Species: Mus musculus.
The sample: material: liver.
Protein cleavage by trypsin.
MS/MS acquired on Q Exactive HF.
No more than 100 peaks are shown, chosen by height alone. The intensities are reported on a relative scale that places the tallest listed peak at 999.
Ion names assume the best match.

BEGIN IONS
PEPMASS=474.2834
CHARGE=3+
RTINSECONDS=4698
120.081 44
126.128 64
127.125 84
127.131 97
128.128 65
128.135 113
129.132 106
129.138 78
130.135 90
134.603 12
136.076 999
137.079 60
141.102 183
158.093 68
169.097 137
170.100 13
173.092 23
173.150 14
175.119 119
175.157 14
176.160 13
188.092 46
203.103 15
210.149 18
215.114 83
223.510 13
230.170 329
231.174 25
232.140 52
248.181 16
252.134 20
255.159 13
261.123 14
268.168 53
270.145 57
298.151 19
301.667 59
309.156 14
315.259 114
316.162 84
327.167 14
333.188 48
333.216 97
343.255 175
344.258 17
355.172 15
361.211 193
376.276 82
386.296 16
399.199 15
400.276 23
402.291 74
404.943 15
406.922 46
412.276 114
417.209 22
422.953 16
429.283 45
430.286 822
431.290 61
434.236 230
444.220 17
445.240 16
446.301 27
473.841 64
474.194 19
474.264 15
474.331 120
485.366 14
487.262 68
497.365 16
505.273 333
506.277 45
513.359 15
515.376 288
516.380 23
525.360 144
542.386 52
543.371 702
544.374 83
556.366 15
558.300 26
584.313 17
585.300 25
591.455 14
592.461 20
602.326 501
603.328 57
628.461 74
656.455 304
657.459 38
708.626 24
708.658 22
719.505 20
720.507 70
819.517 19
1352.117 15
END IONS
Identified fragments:
| m/z | ion |
|---|---|
| 126.13 | reporter |
| 127.13 | reporter |
| 127.13 | reporter |
| 128.13 | reporter |
| 128.14 | reporter |
| 129.13 | reporter |
| 129.14 | reporter |
| 130.14 | reporter |
| 136.08 | Imm-Y |
| 137.08 | Imm-Y isotope |
| 141.10 | PA-CO internal |
| 158.09 | y1-NH3 |
| 169.10 | PA internal |
| 170.10 | PA internal isotope |
| 173.09 | AT internal |
| 175.12 | y1 |
| 203.10 | TT internal |
| 215.11 | y2-NH3 |
| 230.17 | cleaved tag |
| 231.17 | cleaved tag isotope |
| 232.14 | y2 |
| 252.13 | PAT-H2O internal |
| 261.12 | YP internal |
| 270.15 | PAT internal |
| 301.67 | y6++ |
| 315.26 | a1 |
| 316.16 | y3-NH3 |
| 333.19 | y3 |
| 343.26 | b1 |
| 344.26 | b1 isotope |
| 402.29 | a2 |
| 412.28 | b2-H2O |
| 417.21 | y4-NH3 |
| 430.29 | b2 |
| 431.29 | b2 isotope |
| 434.24 | y4 |
| 487.26 | y5-H2O |
| 505.27 | y5 |
| 506.28 | y5 isotope |
| 515.38 | a3 |
| 516.38 | a3 isotope |
| 525.36 | b3-H2O |
| 543.37 | b3 |
| 544.37 | b3 isotope |
| 584.31 | y6-H2O |
| 585.30 | y6-NH3 |
| 602.33 | y6 |
| 603.33 | y6 isotope |
| 628.46 | a4 |
| 656.46 | b4 |
| 657.46 | b4 isotope |
| 819.52 | b5 |
Best hit: (tmt)-LSILYPATTGR [confident, 99%]
Calculated mass: 1419.8289 Da | Precursor mass error: -0.3 ppm | Bond coverage: 10 of 10 | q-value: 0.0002 | Protein: Peroxiredoxin-6 (Prdx6, O08709) | Location: 145-155 | Protein's organism: Mus musculus